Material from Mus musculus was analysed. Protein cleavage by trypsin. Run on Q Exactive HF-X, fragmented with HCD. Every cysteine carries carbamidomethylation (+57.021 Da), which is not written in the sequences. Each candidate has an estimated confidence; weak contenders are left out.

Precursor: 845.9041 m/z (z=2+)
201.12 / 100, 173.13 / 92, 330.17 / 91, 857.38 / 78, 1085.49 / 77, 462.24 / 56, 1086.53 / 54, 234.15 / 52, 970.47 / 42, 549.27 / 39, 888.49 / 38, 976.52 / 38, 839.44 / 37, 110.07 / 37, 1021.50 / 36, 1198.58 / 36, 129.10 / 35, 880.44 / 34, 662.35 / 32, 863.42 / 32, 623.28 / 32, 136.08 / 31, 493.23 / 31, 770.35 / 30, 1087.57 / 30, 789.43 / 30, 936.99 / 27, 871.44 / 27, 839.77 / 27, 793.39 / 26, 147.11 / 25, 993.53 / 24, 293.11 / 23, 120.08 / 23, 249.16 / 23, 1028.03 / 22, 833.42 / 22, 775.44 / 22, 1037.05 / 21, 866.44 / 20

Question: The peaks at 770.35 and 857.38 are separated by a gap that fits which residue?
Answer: Taking the difference yields 87.03, in agreement with serine (S), residue mass 87.03.

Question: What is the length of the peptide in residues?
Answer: Its length is 14 residues.

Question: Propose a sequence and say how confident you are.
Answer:
* SLEYLDLSFNQM(+15.99)SK, 99%

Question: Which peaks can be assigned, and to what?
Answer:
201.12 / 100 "b2", 173.13 / 92 "a2", 330.17 / 91 "b3", 857.38 / 78 "y7", 1085.49 / 77 "y9", 462.24 / 56 "internal LSFN", 1086.53 / 54 "unassigned", 234.15 / 52 "y2", 970.47 / 42 "y8", 549.27 / 39 "unassigned", 888.49 / 38 "unassigned", 976.52 / 38 "unassigned", 839.44 / 37 "unassigned", 110.07 / 37 "unassigned", 1021.50 / 36 "y9-64", 1198.58 / 36 "y10", 129.10 / 35 "y1-18", 880.44 / 34 "unassigned", 662.35 / 32 "unassigned", 863.42 / 32 "unassigned", 623.28 / 32 "y5", 136.08 / 31 "imm(Y)", 493.23 / 31 "b4", 770.35 / 30 "y6", 1087.57 / 30 "unassigned", 789.43 / 30 "unassigned", 936.99 / 27 "unassigned", 871.44 / 27 "unassigned", 839.77 / 27 "unassigned", 793.39 / 26 "y13-18(2+)", 147.11 / 25 "y1", 993.53 / 24 "unassigned", 293.11 / 23 "internal EY", 120.08 / 23 "imm(F)", 249.16 / 23 "unassigned", 1028.03 / 22 "unassigned", 833.42 / 22 "unassigned", 775.44 / 22 "unassigned", 1037.05 / 21 "unassigned", 866.44 / 20 "unassigned"

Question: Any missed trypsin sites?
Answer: None present.